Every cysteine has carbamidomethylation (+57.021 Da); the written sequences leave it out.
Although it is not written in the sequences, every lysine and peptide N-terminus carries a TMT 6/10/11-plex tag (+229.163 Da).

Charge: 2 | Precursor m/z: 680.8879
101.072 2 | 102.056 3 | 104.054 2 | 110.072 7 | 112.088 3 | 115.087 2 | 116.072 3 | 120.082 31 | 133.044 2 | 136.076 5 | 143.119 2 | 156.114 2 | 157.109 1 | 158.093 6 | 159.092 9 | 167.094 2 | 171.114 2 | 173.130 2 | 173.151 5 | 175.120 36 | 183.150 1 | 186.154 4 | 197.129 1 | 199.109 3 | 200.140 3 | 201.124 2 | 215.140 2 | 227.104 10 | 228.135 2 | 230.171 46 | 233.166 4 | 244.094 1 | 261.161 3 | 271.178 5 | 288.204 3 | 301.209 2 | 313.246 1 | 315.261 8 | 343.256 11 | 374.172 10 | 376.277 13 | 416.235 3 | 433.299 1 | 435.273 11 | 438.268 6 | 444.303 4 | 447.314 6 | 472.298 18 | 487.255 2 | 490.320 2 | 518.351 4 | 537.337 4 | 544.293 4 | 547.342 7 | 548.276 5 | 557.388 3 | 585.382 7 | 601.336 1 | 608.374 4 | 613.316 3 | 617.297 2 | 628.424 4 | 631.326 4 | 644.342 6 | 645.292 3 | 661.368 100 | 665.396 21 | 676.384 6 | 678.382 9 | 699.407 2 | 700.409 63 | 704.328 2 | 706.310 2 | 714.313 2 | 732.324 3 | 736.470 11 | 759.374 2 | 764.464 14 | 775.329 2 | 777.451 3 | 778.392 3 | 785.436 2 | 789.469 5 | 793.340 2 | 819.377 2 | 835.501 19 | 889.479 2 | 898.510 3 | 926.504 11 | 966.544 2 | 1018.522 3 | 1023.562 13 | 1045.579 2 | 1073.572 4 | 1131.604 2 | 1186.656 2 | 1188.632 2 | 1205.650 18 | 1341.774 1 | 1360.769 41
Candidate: LEIDPEFLR - confident
Mods: only the fixed ones | Theoretical neutral mass: 1359.7601 Da | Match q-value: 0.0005 | Precursor neutral mass: 1359.761 Da | Residues whose order the peaks leave open: P5-E6
Annotated peaks:
102.056,Imm-E
112.088,Imm-R-NH3
120.082,Imm-F
157.109,y(1)-H2O
158.093,y(1)-NH3
175.120,y(1)
199.109,PE-CO internal
227.104,PE internal
230.171,tag ion
233.166,FL-CO internal
261.161,FL internal
271.178,y(2)-NH3
288.204,y(2)
315.261,a(1)
343.256,b(1)
374.172,PEF internal
435.273,y(3)
444.303,a(2)
472.298,b(2)
487.255,PEFL internal
557.388,a(3)
585.382,b(3)
644.342,y(5)-NH3
661.368,y(5)
700.409,b(4)
759.374,y(6)-NH3
889.479,y(7)
898.510,a(6)
926.504,b(6)
1018.522,y(8)
1045.579,a(7)
1073.572,b(7)
1186.656,b(8)
1360.769,prec

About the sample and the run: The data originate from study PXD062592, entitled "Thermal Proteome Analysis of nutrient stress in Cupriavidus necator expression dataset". Organism(s): Cupriavidus necator H16. Conditions of this sample: strain: H16; material: cells. Cleavage enzyme: trypsin. MS used: Q Exactive. The peak lists were processed by MaxQuant, which moves fragments of known charge to their 1+ m/z.